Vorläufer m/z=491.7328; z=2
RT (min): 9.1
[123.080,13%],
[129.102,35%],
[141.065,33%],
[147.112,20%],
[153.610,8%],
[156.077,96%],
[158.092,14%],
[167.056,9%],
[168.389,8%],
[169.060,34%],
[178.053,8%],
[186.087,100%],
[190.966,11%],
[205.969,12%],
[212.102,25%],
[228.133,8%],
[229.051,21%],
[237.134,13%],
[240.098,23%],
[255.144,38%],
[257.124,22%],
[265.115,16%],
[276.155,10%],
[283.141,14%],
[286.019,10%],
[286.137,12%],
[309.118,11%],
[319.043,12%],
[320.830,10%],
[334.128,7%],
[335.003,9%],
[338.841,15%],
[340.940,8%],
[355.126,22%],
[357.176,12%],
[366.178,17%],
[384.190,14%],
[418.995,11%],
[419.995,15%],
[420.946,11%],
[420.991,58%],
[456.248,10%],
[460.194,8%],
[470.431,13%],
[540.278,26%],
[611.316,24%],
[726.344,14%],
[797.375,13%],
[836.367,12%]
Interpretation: ANADAGVEVH, very strong
Mods: none
Elemental formula: C40H63N13O16
Calculated mass: 981.4516 Da
Mass error: -0.5 ppm
Explained intensity: 52%
Bond coverage: 7 of 9
Protein: Hydroxylamine oxidoreductase (BIY37_00135, A0A1V6M3P3)
Location: 524-533
Observed mass: 981.451 Da
Peptide ends: one end was not made by the enzyme
Matched peaks: {"156.08": "y(1)", "255.14": "y(2)", "384.19": "y(3)", "540.28": "y(5)", "611.32": "y(6)", "726.34": "y(7)", "797.38": "y(8)", "186.09": "b(2)", "257.12": "b(3)", "237.13": "y(2)-H2O", "366.18": "y(3)-H2O", "169.06": "b(2)-NH3", "240.10": "b(3)-NH3", "355.13": "b(4)-NH3", "158.09": "a(2)", "228.13": "int. AGV", "286.14": "int. GVE", "357.18": "int. AGVE"}

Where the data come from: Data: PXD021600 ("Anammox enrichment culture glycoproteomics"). Species in the dataset: Candidatus Kuenenia stuttgartensis and Candidatus Brocadia sapporoensis. The sample: material: enrichment culture biomass. Digestion was done with trypsin. Fragmentation by HCD; spectra measured on Q Exactive.